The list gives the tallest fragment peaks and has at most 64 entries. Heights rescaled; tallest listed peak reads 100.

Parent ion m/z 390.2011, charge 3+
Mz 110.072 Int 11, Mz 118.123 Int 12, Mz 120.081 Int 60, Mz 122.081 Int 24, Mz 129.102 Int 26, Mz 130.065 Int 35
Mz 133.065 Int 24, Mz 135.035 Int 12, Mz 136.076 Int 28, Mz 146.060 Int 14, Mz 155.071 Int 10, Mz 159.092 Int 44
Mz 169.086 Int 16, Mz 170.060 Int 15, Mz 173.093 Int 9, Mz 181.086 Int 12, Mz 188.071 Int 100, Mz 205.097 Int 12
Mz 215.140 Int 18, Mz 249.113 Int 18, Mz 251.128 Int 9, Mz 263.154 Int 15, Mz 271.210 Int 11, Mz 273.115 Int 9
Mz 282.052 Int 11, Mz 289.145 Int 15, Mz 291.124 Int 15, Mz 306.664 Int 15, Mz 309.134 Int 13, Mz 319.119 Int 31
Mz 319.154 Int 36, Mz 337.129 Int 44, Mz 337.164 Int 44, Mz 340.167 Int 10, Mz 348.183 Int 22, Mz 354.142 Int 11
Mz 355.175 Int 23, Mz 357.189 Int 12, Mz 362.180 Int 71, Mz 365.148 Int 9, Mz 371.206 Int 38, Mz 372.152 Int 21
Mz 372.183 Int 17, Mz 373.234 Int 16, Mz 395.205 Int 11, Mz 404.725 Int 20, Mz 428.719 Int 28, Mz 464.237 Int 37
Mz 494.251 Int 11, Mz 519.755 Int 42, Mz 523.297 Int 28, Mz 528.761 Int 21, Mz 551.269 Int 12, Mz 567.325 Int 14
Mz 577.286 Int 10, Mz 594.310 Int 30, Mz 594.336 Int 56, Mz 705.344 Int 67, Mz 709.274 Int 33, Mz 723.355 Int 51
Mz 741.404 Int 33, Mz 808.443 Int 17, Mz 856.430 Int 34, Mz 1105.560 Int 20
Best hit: AERHTQIQW
Match confidence: 99%
PTMs: none
Formula: C51H77N17O15
Intensity explained: 20%
Bonds covered: 4 of 8
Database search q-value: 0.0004
From protein: NXPE family member 1 (NXPE1, Q8N323)
Species: Homo sapiens
Measured neutral mass: 1167.581 Da
Order taken from the database: A1-R3, T5-Q6, I7-Q8
Fragment matches:
| m/z | ion |
|---|---|
| 110.072 | imm(H) |
| 159.092 | imm(W) |
| 173.093 | a2 |
| 205.097 | y1 |
| 289.145 | b5-H2O++ |
| 340.167 | b3-NH3 |
| 357.189 | b3 |
| 362.180 | b6++ |
| 494.251 | b4 |
| 577.286 | b5-H2O |
| 705.344 | b6-H2O |
| 723.355 | b6 |

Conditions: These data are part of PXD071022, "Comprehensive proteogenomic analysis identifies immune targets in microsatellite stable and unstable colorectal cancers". The sample was taken from Homo sapiens. The sample: material: primary tumor tissue (sigmoid colon); clinical group: colon adenocarcinoma; extract: HLA class I peptides (W6/32 immunoprecipitation). The analysis was done without digesting the sample with a protease. The instrument was Orbitrap Ascend.